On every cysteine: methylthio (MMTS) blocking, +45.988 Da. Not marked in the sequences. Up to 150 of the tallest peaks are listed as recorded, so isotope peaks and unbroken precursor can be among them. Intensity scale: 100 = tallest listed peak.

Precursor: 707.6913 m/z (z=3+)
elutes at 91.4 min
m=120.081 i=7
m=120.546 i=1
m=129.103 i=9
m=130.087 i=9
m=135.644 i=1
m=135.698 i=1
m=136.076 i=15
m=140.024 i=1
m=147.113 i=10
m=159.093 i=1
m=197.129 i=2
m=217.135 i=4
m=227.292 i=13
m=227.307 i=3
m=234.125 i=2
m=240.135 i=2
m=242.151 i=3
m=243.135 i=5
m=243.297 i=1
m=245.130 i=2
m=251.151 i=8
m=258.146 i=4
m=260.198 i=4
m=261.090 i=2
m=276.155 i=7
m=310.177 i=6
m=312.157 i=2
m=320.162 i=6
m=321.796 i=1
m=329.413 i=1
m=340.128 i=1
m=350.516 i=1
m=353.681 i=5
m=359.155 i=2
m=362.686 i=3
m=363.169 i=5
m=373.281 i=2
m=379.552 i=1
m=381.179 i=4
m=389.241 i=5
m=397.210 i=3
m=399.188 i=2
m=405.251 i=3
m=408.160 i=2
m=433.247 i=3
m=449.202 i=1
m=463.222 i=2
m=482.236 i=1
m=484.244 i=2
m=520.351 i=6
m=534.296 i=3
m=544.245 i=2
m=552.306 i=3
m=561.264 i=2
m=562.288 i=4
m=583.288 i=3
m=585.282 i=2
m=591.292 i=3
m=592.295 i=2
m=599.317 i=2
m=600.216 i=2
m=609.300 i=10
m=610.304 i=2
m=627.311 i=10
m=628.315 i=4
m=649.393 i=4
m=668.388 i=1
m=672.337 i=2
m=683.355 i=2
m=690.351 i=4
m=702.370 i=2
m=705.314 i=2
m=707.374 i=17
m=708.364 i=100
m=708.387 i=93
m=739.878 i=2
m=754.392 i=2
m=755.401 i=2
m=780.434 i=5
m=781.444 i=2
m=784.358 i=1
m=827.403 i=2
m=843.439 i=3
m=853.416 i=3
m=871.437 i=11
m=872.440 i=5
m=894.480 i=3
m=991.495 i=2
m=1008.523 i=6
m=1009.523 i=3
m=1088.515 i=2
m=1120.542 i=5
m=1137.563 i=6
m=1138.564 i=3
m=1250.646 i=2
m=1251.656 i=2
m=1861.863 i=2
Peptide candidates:
#1 LHSSTTPFLENNMEFLIK | 99%
Chemical formula: C96H149N23O29S
Calculated mass: 2120.0612 Da
Explained intensity: 32%
Cleavages seen: 13 of 17
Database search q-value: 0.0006
Observed mass: 2120.052 Da
Fragment annotation: b8 = 871.437; b6-18 = 609.300; y1 = 147.113; b6 = 627.311; y1-18 = 129.103; y1-17 = 130.087; b2 = 251.151; immonium F = 120.081; y9 = 1137.563; y4 = 520.351; y8 = 1008.523; b8 isotope = 872.440; b7-18^2+ = 353.681; y6 = 780.434; y9-17 = 1120.542; internal LE = 243.135; y5 = 649.393; internal PF-28 = 217.135; y11-18^2+ = 690.351; b6 isotope = 628.315; y2 = 260.198; y7 = 894.480; y8 isotope = 1009.523; b8-18 = 853.416; y9 isotope = 1138.564; b7^2+ = 362.686; a8 = 843.439; y10 isotope = 1251.656; b6-18 isotope = 610.304; internal PF = 245.130; y8-17 = 991.495; y6 isotope = 781.444; internal MEF = 408.160; y10 = 1250.646; a6 = 599.317; internal ME = 261.090; y3 = 373.281

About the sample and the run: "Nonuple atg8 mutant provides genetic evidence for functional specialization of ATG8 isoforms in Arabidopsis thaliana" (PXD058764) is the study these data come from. This sample is of Arabidopsis thaliana origin. Digestion protease: trypsin. Precursors were fragmented using HCD; instrument: Orbitrap Exploris 480.